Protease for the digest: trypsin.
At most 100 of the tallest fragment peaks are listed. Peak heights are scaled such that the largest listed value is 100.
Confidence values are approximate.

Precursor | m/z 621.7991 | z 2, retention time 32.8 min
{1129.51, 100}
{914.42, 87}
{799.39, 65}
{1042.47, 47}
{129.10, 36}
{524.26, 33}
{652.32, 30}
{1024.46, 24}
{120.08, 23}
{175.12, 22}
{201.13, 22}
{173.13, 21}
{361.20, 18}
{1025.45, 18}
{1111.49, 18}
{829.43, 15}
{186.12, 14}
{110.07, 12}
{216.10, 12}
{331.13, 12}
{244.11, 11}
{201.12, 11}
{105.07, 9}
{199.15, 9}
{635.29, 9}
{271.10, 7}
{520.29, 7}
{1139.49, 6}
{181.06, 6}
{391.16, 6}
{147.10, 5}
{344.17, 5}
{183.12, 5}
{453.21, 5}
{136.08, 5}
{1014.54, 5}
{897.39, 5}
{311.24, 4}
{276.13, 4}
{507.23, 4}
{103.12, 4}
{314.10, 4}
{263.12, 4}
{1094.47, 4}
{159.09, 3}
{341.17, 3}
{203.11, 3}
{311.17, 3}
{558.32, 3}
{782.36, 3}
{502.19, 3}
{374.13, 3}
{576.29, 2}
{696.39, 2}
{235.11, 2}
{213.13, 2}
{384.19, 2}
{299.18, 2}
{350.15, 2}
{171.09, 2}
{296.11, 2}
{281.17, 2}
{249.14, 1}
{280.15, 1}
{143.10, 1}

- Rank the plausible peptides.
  {"ISQDFQYWR": "99%"}

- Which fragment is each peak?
  - imm. F, 120.08
- imm. Y, 136.08
- imm. W, 159.09
- a2, 173.13
- y1, 175.12
- b2, 201.12
- int. SQ, 216.10
- int. FQ, 276.13
- b3-H2O, 311.17
- y2-NH3, 344.17
- int. YW, 350.15
- y2, 361.20
- int. QDF, 391.16
- y3-NH3, 507.23
- y3, 524.26
- y4-NH3, 635.29
- y4, 652.32
- y5-NH3, 782.36
- y5, 799.39
- y6-NH3, 897.39
- y6, 914.42
- y7-H2O, 1024.46
- y7-NH3, 1025.45
- y7, 1042.47
- y8-H2O, 1111.49
- y8, 1129.51

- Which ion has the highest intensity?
  You are looking at y8 at m/z 1129.51, which corresponds to the last 8 residues (SQDFQYWR), charge 1+.

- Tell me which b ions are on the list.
  b2.

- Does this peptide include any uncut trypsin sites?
  No, none.

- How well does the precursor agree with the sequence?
  Since the calculated m/z is 621.7987, the error works out to +0.6 ppm.